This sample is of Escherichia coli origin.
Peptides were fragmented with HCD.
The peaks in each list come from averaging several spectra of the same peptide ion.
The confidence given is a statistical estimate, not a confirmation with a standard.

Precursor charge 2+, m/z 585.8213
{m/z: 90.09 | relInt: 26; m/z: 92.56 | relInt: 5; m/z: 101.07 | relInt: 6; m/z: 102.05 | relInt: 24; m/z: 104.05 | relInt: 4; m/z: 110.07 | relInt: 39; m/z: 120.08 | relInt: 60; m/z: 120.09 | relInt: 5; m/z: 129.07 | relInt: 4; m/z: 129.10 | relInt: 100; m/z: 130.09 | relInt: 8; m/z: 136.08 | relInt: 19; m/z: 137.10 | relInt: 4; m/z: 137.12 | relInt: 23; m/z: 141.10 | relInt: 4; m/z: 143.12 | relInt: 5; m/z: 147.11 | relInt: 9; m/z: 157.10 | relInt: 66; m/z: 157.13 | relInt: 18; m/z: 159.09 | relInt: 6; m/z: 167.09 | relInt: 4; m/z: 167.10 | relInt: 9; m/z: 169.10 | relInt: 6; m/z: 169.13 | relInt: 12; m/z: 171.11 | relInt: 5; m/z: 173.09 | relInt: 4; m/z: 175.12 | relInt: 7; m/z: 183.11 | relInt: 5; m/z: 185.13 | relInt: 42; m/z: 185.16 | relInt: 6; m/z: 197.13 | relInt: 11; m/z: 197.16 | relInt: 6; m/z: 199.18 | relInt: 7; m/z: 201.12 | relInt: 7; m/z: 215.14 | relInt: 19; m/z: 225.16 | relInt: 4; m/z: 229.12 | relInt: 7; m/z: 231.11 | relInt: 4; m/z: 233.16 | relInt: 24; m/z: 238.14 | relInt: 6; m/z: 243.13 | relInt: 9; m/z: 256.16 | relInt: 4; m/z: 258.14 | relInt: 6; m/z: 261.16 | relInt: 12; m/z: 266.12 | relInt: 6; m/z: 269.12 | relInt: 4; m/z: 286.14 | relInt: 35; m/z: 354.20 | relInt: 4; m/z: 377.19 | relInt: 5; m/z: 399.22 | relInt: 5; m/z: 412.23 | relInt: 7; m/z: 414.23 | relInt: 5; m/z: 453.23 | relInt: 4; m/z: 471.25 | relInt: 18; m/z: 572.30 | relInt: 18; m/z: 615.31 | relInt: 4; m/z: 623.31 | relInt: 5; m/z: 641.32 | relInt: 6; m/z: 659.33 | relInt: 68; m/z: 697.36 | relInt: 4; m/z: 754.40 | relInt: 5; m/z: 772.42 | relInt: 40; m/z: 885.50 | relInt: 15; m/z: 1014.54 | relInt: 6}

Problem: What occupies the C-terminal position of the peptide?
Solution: R (arginine).

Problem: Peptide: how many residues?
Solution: Residue count: 12.

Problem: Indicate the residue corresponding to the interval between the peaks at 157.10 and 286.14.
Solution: The spacing comes out at 129.04. That corresponds to glutamate (E), residue mass 129.04.

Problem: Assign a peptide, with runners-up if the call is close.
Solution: GVELLSTGGTAR(+10)
Confidence: near certain, 99%

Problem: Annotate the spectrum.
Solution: y1 (185.13) | y2 (256.16) | y4 (414.23) | y5 (471.25) | y6 (572.30) | y7 (659.33) | y8 (772.42) | y9 (885.50) | y10 (1014.54) | b2 (157.10) | b3 (286.14) | b4 (399.22) | y7-H2O (641.32) | y8-H2O (754.40) | a2 (129.10) | a3 (258.14) | internal TA (173.09) | internal LS-H2O (183.11) | internal LS (201.12) | internal EL-CO (215.14) | internal VE (229.12) | internal EL (243.13) | imm E (102.05)

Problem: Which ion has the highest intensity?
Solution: Peak m/z 129.10 -> a2: the first 2 residues (GV), charge 1+, minus CO.

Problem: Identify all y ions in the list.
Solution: y1, y2, y4, y5, y6, y7, y8, y9 and y10.